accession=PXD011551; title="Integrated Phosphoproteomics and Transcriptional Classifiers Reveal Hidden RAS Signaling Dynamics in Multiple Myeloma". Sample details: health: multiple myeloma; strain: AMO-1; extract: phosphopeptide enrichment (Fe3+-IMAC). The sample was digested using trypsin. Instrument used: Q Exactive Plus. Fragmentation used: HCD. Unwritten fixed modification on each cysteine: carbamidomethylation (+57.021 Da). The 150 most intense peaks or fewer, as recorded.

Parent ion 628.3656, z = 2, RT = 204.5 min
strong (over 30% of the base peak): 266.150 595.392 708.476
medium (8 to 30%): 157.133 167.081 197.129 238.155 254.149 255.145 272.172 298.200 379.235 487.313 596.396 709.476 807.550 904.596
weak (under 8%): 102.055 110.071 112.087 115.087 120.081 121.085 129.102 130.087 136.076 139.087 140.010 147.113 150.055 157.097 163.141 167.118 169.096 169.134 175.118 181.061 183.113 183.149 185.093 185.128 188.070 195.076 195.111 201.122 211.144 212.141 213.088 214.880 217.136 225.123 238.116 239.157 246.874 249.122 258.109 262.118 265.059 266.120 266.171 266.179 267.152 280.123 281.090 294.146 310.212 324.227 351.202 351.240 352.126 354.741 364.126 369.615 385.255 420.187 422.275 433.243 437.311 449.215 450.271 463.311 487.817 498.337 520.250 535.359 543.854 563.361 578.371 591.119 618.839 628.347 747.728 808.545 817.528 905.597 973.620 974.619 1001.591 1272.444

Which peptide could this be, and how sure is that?
ALS[+79.9663]PVIPLIPR (prob. 99%)

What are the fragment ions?
112.087 Imm-R-NH3 | 157.133 a2 | 167.118 b2-H2O | 169.134 int. PV-CO | 175.118 y1 | 183.149 int. IP-CO | 185.128 b2 | 197.129 int. PV | 211.144 int. IP | 254.149 b3-H3PO4 | 255.145 y2-NH3 | 265.059 int. S[+79.9663]P | 272.172 y2 | 281.090 int. LS[+79.9663] | 298.200 y5^2 | 310.212 int. PVI | 324.227 int. IPL | 351.202 b4-H3PO4 | 352.126 b3 | 354.741 y6^2 | 364.126 int. S[+79.9663]PV | 385.255 y3 | 437.311 int. IPLI | 450.271 b5-H3PO4 | 487.313 y9-H3PO4^2 | 487.817 y9-H3PO4^2+i | 498.337 y4 | 543.854 y10-H3PO4^2 | 578.371 y5-NH3 | 595.392 y5 | 596.396 y5+i | 708.476 y6 | 709.476 y6+i | 807.550 y7 | 904.596 y8 | 905.597 y8+i | 973.620 y9-H3PO4 | 974.619 y9-H3PO4+i

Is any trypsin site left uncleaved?
Count: 0.

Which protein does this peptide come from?
Histone-lysine N-methyltransferase 2D (KMT2D, O14686), residues 4736 to 4746.